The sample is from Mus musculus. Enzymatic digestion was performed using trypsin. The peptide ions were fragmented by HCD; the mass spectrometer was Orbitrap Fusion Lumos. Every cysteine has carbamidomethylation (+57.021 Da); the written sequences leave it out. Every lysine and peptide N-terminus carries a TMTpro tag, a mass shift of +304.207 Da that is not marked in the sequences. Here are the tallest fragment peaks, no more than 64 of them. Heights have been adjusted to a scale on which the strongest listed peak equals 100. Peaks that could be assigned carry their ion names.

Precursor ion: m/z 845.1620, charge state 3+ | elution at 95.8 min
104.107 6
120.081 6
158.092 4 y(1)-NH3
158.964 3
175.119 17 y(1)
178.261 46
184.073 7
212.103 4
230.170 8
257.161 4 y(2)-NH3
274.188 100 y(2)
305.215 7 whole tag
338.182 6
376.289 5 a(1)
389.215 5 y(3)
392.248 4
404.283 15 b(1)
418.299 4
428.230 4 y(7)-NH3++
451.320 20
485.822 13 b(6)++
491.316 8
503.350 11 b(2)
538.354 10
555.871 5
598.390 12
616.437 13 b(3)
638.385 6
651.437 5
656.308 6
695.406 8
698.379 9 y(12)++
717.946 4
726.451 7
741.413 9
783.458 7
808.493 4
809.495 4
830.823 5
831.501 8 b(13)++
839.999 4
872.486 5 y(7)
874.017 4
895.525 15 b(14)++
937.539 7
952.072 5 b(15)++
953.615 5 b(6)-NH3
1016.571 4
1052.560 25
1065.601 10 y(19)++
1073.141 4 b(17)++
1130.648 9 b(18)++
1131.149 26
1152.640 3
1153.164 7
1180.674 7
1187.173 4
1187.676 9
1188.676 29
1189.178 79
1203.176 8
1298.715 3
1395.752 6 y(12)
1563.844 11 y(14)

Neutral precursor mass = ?
Multiplying (m/z − 1.00728) by 3 gives a neutral mass of 2532.464 Da.

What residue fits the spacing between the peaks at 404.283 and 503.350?
Gap 99.067: valine (V), residue mass 99.068.

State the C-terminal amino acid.
The residue is arginine (R).

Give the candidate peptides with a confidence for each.
VVLPTRPAPPTVEQILEDVR - 99%

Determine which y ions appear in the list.
y1, y2, y3, y7, y12, y14 and y19.